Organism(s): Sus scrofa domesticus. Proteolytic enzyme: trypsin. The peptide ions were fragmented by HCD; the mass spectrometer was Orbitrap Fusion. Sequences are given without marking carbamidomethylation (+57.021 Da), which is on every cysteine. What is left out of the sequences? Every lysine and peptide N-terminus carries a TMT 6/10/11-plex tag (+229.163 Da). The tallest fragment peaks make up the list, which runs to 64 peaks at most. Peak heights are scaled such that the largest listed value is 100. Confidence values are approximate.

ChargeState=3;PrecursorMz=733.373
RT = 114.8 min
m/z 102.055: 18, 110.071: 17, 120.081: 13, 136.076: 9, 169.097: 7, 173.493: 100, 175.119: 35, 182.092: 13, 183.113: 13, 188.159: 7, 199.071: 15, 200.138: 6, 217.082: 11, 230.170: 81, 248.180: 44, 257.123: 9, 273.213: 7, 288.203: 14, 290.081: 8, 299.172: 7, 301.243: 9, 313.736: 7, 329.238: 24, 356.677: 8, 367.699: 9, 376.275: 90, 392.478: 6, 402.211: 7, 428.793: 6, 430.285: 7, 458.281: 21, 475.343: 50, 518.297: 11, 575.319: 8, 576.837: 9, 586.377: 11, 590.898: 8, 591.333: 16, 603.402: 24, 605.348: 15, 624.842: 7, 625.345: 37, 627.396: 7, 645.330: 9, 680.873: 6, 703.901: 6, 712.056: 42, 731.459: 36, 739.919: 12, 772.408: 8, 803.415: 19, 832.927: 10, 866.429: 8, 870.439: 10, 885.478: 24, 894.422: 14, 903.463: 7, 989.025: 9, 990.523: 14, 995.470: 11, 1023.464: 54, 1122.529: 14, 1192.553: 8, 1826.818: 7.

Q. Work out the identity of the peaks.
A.
376.275 y1 +K
475.343 y2 +V
603.402 y3 +Q
731.459 y5 +GA
329.238 b1 +V
458.281 b2 +E
605.348 b3 +F
894.422 b5 +EC
1023.464 b6 +E
1122.529 b7 +V
586.377 y3-NH3
301.243 a1
430.285 a2
866.429 a5
995.470 a6
257.123 int(GAQ)
299.172 int(AQV)
102.055 immonium E
120.081 immonium F
230.170 intact tag

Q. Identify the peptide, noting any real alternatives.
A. VEFECEVSEEGAQVK (prob. 0.99)

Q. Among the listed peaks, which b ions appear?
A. b1, b2, b3, b5, b6 and b7.